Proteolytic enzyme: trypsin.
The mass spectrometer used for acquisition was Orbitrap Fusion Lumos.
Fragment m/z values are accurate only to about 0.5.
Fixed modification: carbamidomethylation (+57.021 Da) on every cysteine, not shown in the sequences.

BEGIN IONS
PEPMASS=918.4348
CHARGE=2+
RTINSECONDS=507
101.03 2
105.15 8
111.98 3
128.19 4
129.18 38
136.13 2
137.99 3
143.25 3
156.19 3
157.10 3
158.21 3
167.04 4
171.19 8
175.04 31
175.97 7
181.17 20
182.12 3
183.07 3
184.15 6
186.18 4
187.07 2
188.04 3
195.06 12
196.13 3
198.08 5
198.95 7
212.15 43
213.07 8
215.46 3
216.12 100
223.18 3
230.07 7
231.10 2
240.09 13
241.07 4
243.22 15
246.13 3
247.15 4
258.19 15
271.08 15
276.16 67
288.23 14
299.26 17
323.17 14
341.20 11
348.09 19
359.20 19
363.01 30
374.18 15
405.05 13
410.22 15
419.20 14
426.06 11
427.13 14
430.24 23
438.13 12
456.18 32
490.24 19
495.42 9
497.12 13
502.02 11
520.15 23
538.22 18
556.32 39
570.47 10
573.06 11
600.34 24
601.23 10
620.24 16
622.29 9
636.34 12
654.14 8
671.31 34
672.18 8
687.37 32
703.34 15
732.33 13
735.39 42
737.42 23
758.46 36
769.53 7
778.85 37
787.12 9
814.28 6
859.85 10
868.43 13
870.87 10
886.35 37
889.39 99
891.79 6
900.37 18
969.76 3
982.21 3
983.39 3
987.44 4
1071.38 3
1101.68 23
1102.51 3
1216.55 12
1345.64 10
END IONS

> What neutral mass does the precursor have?
Mass (neutral) 1834.855 Da, computed as (m/z − 1.00728) × 2.

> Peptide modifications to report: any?
Yes, as follows: oxidation on M3.

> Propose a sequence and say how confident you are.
{"SQM[+15.9949]KEDPDMASAVAAIR": "99%"}

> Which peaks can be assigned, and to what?
m/z 157.10: y1-18
m/z 175.04: y1
m/z 188.04: a2
m/z 198.08: b2-18
m/z 198.95: b2-17
m/z 216.12: b2
m/z 271.08: y2-17
m/z 288.23: y2
m/z 341.20: y3-18
m/z 359.20: y3
m/z 363.01: b3
m/z 430.24: y4
m/z 600.34: y6
m/z 601.23: y6 iso1
m/z 620.24: b5
m/z 687.37: y7
m/z 735.39: b6
m/z 737.42: y14^2+
m/z 758.46: y8
m/z 814.28: b7-18
m/z 889.39: y9
m/z 987.44: y10-17
m/z 1101.68: y11
m/z 1102.51: y11 iso1
m/z 1216.55: y12
m/z 1345.64: y13

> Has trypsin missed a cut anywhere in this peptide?
Yes, 1: after K4.

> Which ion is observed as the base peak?
The ion b2 accounts for m/z 216.12: the first 2 residues (SQ), charge 1+.